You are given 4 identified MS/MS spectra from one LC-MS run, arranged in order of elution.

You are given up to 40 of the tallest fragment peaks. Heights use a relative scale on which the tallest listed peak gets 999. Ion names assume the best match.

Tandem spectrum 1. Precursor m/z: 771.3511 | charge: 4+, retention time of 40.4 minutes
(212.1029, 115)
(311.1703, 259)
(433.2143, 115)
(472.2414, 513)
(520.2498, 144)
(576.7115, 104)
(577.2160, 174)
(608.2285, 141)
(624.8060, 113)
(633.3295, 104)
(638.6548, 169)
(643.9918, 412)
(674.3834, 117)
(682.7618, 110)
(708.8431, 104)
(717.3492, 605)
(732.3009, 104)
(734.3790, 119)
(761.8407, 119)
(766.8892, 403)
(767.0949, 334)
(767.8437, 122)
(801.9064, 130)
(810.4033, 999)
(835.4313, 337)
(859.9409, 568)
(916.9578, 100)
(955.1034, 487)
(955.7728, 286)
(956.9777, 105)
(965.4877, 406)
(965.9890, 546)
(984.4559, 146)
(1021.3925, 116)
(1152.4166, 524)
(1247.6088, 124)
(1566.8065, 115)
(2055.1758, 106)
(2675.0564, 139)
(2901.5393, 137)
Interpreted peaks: 433.2143 is y5 | 520.2498 is y6 | 633.3295 is y7 | 734.3790 is y8 | 835.4313 is y9 | 1247.6088 is y13 | 717.3492 is y15^2+ | 766.8892 is y16^2+ | 810.4033 is y17^2+ | 859.9409 is y18^2+ | 916.9578 is y19^2+ | 965.4877 is y20^2+ | 643.9918 is y20^3+ | 577.2160 is b10^2+ | 682.7618 is b12^2+ | 732.3009 is b13^2+ | 708.8431 is y15-NH3^2+ | 956.9777 is y20-NH3^2+ | 767.0949 is prec-NH3^4+ | 212.1029 is int. PN | 311.1703 is int. PNV | 965.9890 is y20^2+ iso1
Peptide matches:
1. EESRM[Oxidation]SGEC[Carbamidomethyl]APNVSVSVSTSHTTISGGGSR (probable)
PTMs: oxidation on M5 and carbamidomethylation on C9
Elemental formula: C120H200N40O51S2
Calculated monoisotopic mass: 3081.3728 Da

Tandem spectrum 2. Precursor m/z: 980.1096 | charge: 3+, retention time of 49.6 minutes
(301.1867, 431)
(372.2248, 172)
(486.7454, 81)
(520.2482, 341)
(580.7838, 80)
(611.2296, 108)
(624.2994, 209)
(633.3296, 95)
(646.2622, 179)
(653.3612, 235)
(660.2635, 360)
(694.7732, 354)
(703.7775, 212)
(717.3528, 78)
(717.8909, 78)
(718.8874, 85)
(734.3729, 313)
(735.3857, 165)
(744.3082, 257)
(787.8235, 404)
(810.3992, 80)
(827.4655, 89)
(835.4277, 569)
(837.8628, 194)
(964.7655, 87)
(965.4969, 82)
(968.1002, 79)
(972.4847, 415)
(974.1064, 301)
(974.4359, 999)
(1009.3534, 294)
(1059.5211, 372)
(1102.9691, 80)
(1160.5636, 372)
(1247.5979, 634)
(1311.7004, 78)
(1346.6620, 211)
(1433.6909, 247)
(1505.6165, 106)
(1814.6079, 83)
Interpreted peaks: 520.2482 is y6 | 633.3296 is y7 | 734.3729 is y8 | 835.4277 is y9 | 972.4847 is y10 | 486.7454 is y10^2+ | 1059.5211 is y11 | 1160.5636 is y12 | 580.7838 is y12^2+ | 1247.5979 is y13 | 624.2994 is y13^2+ | 1346.6620 is y14 | 1433.6909 is y15 | 717.3528 is y15^2+ | 810.3992 is y17^2+ | 660.2635 is b12^2+ | 703.7775 is b13^2+ | 1505.6165 is b14 | 1102.9691 is b21^2+ | 694.7732 is b13-H2O^2+ | 744.3082 is b14-H2O^2+ | 787.8235 is b15-H2O^2+ | 837.8628 is b16-NH3^2+ | 974.1064 is prec-H2O^3+ | 974.4359 is prec-NH3^3+
Peptide matches:
1. ESRMSGEC[Carbamidomethyl]APN[Deamidated]VSVSVSTSHTTISGGGSR (probable)
PTMs: carbamidomethylation on C8 and deamidation on N11
Elemental formula: C115H192N38O48S2
Calculated monoisotopic mass: 2937.3193 Da

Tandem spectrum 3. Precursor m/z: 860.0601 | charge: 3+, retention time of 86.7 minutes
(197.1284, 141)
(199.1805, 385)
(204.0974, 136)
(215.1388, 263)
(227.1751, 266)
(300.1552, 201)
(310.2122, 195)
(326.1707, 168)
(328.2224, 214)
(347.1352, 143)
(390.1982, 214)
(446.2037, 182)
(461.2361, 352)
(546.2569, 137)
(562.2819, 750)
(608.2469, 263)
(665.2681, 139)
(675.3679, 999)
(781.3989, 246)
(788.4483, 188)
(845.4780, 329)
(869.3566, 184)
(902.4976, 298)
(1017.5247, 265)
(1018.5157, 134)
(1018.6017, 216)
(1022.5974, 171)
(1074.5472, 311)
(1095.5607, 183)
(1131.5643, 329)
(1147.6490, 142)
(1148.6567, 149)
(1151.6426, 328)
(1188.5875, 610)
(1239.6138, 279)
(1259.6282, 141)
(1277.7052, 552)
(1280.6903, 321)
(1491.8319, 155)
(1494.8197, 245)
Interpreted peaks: 390.1982 is y3 | 461.2361 is y4 | 562.2819 is y5 | 675.3679 is y6 | 788.4483 is y7 | 845.4780 is y8 | 902.4976 is y9 | 1017.5247 is y10 | 1074.5472 is y11 | 1131.5643 is y12 | 1188.5875 is y13 | 1259.6282 is y14 | 608.2469 is b7-H2O | 665.2681 is b8-H2O | 869.3566 is b10-H2O | 197.1284 is int. LT-H2O | 199.1805 is int. IL-CO | 215.1388 is int. LT | 227.1751 is int. IL | 310.2122 is int. ILT-H2O | 328.2224 is int. ILT
Peptide matches:
1. GGYGSGFGGFGGFGGGAGGGDGGILTANEK (probable)
PTMs: none
Elemental formula: C112H160N32O39
Calculated monoisotopic mass: 2577.1520 Da

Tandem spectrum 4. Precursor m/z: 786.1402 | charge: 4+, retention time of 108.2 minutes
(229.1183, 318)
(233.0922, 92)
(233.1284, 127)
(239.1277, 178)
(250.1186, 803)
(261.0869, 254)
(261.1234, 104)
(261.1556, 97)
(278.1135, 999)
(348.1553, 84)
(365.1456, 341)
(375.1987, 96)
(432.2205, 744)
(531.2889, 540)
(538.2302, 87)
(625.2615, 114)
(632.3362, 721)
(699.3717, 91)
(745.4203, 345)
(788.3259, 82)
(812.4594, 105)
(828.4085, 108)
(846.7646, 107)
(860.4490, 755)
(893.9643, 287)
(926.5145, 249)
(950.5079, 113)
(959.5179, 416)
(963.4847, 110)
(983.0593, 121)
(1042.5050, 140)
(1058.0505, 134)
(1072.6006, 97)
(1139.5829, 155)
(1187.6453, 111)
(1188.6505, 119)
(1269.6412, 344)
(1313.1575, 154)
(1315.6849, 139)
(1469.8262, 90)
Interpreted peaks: 261.1556 is y2 | 375.1987 is y3 | 432.2205 is y4 | 531.2889 is y5 | 632.3362 is y6 | 745.4203 is y7 | 860.4490 is y8 | 959.5179 is y9 | 1072.6006 is y10 | 1315.6849 is y12 | 893.9643 is y16^2+ | 950.5079 is y17^2+ | 1058.0505 is y19^2+ | 1139.5829 is y20^2+ | 1269.6412 is y22^2+ | 846.7646 is y22^3+ | 1313.1575 is y23^2+ | 250.1186 is b4-H2O^2+ | 229.1183 is int. ID | 233.1284 is int. PY-CO | 261.1234 is int. PY | 278.1135 is int. NY | 348.1553 is int. YSP | 365.1456 is int. NYS | 538.2302 is int. PYYN
Peptide matches:
1. [Gln->pyro-Glu]-QKNYSPYYNTIDDLKDQIVDLTVGNNK (secure)
PTMs: cyclisation to pyroglutamate on the N-terminus
Elemental formula: C139H213N35O48
Calculated monoisotopic mass: 3140.5302 Da

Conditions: Biological source: Homo sapiens. Sample conditions: strain: A549; material: cells; treatment: TNF-alpha; extract: FLAG-TNF receptor complex pull-down, in-gel digestion; method: SILAC labelling; fraction: 7. Tandem mass spectra were obtained by HCD.